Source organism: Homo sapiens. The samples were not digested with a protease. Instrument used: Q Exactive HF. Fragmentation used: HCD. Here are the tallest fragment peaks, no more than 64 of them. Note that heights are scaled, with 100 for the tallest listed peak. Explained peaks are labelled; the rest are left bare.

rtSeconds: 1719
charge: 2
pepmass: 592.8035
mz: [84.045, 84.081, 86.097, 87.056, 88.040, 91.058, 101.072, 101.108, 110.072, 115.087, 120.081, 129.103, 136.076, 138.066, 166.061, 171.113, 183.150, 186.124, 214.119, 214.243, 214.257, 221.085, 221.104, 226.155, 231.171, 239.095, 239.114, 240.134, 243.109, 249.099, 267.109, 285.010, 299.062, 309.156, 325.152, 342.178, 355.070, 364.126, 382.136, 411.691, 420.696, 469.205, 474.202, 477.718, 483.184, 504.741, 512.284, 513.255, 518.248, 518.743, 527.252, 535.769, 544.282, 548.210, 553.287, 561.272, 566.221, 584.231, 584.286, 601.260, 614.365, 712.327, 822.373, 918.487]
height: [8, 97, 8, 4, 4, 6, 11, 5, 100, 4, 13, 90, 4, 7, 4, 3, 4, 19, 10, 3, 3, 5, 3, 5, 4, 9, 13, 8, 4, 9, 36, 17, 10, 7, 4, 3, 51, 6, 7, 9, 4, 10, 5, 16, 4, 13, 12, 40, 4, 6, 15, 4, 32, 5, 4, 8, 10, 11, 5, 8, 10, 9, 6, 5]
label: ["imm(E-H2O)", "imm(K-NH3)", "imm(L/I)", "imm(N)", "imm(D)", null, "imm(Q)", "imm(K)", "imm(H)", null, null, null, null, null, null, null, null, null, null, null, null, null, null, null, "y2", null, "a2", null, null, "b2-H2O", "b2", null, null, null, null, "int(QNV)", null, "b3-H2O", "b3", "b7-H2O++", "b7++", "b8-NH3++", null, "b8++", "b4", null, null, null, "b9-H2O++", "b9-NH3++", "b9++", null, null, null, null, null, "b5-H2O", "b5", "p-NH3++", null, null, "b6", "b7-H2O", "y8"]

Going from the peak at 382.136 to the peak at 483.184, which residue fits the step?
Difference 101.048, in line with threonine (T) (residue mass 101.048).

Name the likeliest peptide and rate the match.
HEDTTKQNVL
Estimated confidence: 0.99
Could also be: none close

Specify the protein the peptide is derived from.
TBC1 domain family member 8 (TBC1D8, O95759), residues 794 to 803.

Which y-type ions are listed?
y2 and y8.